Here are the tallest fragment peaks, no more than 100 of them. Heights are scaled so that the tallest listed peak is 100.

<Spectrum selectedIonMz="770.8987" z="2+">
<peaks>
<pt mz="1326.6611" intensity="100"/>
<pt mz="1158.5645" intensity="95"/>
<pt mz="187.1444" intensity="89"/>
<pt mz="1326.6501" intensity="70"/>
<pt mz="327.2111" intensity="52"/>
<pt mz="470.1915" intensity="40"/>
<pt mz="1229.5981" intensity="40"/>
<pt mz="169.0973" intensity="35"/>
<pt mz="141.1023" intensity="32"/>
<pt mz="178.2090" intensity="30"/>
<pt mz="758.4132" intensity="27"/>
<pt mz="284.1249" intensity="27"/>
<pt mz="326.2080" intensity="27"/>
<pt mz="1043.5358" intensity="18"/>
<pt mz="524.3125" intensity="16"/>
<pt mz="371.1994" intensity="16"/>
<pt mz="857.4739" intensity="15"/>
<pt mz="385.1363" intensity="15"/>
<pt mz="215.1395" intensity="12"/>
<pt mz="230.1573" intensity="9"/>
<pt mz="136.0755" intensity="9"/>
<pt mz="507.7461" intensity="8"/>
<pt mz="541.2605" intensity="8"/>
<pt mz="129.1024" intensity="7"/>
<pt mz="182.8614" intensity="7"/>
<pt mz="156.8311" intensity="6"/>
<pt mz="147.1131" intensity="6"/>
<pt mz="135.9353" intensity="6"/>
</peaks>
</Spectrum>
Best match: TIPADGEVFSYTLK [99%]
Molecular formula: C71H109N15O23
Calculated mass: 1539.7821 Da
Precursor error: +0.5 ppm
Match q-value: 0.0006
Protein match: Retinal dehydrogenase 1-like (LOC113500921, A0A7E5WB64)
Position in protein: 130-143
Cleavage: one end was not made by the enzyme
Residues whose order the peaks leave open: T1-I2, G6-E7, F9-S10, Y11-L13
Fragment assignments:
| m/z | ion |
|---|---|
| 129.10 | y1-H2O |
| 136.08 | imm Y |
| 141.10 | PA-CO internal |
| 147.11 | y1 |
| 169.10 | PA internal |
| 187.14 | a2 |
| 215.14 | b2 |
| 284.12 | PAD internal |
| 470.19 | PADGE internal |
| 524.31 | y4 |
| 758.41 | y6 |
| 857.47 | y7 |
| 1043.54 | y9 |
| 1158.56 | y10 |
| 1229.60 | y11 |
| 1326.66 | y12 |

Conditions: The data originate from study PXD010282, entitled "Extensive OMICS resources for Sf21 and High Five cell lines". The study covers Spodoptera frugiperda and Trichoplusia ni. Sample details: strain: High Five; material: cells; extract: tryptic peptides, high pH reversed-phase prefractionated; method: MaxQuant Andromeda peak list, HCD FTMS. Enzymatic digestion was performed using trypsin. The peak lists were processed by MaxQuant, which moves fragments of known charge to their 1+ m/z.